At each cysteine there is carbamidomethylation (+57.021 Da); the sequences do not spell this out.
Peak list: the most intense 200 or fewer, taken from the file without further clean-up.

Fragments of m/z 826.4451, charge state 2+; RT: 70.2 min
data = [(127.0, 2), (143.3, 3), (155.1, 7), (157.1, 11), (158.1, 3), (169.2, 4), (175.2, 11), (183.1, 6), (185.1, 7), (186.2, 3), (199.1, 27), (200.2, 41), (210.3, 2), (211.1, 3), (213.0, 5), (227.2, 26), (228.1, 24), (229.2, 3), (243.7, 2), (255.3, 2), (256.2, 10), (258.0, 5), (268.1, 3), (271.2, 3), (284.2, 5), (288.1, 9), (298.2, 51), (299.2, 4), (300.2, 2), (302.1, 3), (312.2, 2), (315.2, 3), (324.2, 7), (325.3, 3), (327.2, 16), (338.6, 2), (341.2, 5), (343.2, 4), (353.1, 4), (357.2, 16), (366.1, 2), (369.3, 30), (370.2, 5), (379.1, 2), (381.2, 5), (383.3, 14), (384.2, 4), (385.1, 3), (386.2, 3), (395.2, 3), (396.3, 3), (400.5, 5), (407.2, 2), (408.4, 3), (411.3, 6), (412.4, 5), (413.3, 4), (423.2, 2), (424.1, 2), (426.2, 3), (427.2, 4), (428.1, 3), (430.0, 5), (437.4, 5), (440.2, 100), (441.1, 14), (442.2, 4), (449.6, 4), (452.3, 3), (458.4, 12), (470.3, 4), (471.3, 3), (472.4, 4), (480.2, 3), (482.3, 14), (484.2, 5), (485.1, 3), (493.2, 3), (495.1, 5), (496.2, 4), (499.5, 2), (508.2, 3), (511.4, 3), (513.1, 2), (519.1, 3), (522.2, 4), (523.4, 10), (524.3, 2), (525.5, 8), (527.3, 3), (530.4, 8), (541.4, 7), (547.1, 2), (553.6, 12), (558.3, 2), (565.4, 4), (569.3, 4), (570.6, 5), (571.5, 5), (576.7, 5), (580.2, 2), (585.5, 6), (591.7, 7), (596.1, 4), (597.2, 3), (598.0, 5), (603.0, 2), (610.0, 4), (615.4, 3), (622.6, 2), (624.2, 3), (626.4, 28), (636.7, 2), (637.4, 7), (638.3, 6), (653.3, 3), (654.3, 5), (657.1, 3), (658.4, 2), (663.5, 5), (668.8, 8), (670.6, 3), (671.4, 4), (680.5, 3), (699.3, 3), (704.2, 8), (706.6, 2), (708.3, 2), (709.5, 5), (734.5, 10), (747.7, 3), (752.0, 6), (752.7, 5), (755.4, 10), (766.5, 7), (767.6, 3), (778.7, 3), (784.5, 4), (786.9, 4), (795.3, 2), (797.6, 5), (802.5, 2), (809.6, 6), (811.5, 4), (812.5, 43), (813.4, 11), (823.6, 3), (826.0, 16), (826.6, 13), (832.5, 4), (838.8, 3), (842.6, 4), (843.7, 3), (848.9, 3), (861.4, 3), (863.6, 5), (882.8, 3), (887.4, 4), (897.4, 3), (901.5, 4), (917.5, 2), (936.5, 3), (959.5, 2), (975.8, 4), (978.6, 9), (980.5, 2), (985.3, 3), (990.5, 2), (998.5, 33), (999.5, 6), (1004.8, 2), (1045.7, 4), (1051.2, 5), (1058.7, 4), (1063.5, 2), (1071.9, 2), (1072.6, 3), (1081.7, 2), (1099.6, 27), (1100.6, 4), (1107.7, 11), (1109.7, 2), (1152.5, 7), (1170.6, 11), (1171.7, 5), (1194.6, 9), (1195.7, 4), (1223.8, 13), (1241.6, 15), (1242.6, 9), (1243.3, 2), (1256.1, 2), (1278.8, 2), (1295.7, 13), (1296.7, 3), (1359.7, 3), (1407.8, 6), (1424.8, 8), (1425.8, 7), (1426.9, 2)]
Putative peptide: LIAIAATWGEGEPPAR 99%
Modified residues: none; Mass error: +1.6 ppm; Backbone bonds with an ion: 13 of 15
Marked peaks: [(175.2, "y1"), (343.2, "y3"), (440.2, "y4"), (569.3, "y5"), (626.4, "y6"), (755.4, "y7"), (812.5, "y8"), (998.5, "y9"), (1099.6, "y10"), (1170.6, "y11"), (1241.6, "y12"), (227.2, "b2"), (298.2, "b3"), (411.3, "b4"), (482.3, "b5"), (553.6, "b6"), (157.1, "y1-H2O"), (1194.6, "b12-H2O"), (199.1, "a2"), (383.3, "a4"), (525.5, "a6"), (441.1, "y4 13C"), (813.4, "y8 13C"), (999.5, "y9 13C"), (1100.6, "y10 13C"), (1171.7, "y11 13C"), (1195.7, "b12-H2O 13C"), (1242.6, "y12 13C")]

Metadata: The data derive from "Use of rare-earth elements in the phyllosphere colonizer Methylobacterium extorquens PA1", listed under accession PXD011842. Material from Methylorubrum extorquens PA1 was analysed. Recorded for this sample: strain: PA1; material: bacterial cells. Digestion was done with trypsin. Precursors were fragmented using HCD; instrument: Orbitrap Fusion. Fragments were measured at unit resolution, so match them within 0.5 m/z.